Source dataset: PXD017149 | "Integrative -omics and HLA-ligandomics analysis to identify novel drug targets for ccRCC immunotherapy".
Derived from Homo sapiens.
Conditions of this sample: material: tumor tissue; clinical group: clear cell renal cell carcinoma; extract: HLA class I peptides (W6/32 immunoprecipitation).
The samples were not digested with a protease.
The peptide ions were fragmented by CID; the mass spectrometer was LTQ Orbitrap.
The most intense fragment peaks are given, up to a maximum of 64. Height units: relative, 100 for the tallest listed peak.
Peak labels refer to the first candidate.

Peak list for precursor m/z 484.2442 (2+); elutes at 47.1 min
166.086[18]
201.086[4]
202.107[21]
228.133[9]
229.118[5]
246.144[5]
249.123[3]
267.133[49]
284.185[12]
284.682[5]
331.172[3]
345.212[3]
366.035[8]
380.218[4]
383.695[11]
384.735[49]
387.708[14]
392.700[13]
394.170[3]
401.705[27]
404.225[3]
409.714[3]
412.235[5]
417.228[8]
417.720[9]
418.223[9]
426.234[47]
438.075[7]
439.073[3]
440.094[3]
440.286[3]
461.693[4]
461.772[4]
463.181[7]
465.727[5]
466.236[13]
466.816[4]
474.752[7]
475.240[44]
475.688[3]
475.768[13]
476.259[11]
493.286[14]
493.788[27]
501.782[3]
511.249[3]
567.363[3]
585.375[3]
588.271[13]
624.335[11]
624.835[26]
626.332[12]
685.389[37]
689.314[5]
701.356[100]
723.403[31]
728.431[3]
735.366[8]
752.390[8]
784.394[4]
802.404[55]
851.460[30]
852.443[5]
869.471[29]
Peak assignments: 166.086 -> y1; 267.133 -> y2; 380.218 -> y3; 331.172 -> b3; 588.271 -> b6; 701.356 -> b7; 802.404 -> b8; 401.705 -> b8++; 249.123 -> y2-H2O; 784.394 -> b8-H2O; 392.700 -> b8-H2O++; 475.240 -> precursor-H2O++
Possible peptides:
1. SSREGAITF (98%)
Modifications: none | Chemical formula: C41H66N12O15 | Precursor error: -3.3 ppm | Cleavages seen: 4 of 8 | Source protein: Signal transducer and activator of transcription 1-alpha/beta (STAT1, P42224) | Protein positions: 606-614 | Observed mass: 966.474 Da | Order not fixed by the main ion series: S1-R3, E4-A6